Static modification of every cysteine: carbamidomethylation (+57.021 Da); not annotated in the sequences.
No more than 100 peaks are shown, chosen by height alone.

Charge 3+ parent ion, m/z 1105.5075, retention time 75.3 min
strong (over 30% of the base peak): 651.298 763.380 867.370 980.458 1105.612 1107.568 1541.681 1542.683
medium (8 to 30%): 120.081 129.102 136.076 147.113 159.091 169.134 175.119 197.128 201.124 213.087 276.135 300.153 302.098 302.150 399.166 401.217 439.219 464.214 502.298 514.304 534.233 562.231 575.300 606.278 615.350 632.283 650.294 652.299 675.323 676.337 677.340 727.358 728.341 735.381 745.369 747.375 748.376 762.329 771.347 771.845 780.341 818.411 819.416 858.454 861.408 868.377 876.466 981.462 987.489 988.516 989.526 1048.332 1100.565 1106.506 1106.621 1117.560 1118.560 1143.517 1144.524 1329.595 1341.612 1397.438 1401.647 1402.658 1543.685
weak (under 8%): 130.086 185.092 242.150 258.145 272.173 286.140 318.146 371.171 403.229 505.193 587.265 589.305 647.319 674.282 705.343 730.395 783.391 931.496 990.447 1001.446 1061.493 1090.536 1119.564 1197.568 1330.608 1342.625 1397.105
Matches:
1. GFPVLTDQELGEDMQIPDWYLSEPDYEK (prob. 99%)
Theoretical neutral mass: 3313.5013 Da; Error: -0.2 ppm; Explained intensity: 42%; Cleavages seen: 16 of 27
What each peak is: 651.30 (y5) | 1541.68 (y12) | 1542.68 (y12 iso1) | 867.37 (y7) | 980.46 (y8) | 120.08 (imm. F) | 399.17 (int PDW) | 159.09 (imm. W) | 1143.52 (y9) | 652.30 (y5 iso1) | 136.08 (imm. Y) | 1543.69 (y12 iso2) | 562.23 (int PDWY) | 868.38 (y7 iso1) | 1401.65 (b13) | 1100.57 (b10) | 302.15 (b3) | 762.33 (y6-H2O) | 981.46 (y8 iso1) | 147.11 (y1) | 439.22 (y3) | 1144.52 (y9 iso1) | 780.34 (y6) | 771.35 (y12++) | 129.10 (y1-H2O) | 300.15 (int ELG) | 987.49 (b9) | 1329.60 (y10) | 401.22 (b4) | 615.35 (b6) | 302.10 (int GED) | 514.30 (b5) | 771.85 (y12++ iso1) | 1402.66 (b13 iso1) | 130.09 (y1-NH3) | 505.19 (int EPDY) | 1330.61 (y10 iso1) | 258.15 (y2-H2O)

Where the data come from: Digestion enzyme: trypsin. Instrument: Orbitrap Exploris 480 (fragmentation by HCD).